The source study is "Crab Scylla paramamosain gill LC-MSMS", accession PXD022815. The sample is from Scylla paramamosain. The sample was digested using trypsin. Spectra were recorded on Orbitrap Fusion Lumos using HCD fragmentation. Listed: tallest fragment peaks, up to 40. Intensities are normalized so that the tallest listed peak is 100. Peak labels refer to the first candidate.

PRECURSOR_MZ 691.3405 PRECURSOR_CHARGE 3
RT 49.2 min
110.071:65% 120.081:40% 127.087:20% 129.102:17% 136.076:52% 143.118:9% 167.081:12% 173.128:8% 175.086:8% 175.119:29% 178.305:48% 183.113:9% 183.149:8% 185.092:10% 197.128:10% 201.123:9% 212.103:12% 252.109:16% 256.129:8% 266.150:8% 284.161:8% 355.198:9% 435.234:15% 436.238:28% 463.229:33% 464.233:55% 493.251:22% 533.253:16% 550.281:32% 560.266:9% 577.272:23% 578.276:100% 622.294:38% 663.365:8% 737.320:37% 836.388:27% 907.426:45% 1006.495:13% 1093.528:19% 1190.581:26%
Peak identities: 175.119 is y1, 493.251 is y4, 622.294 is y5, 737.320 is y6, 836.388 is y7, 907.426 is y8, 1006.495 is y9, 1093.528 is y10, 1190.581 is y11, 256.129 is b2-NH3, 355.198 is b3-NH3, 266.150 is int. PSV-H2O, 284.161 is int. PSV, 120.081 is immonium F, 136.076 is immonium Y
Best candidate: K[+43.0058]TVSLM[+15.9949]YPSVAVDEFGNR [toss-up, 50%]; else [+43.0058]-KTVSLM[+15.9949]YPSVAVDEFGNR [long shot, 35%]; else none of these [long shot, 15%]
The doubt is over which residue is modified.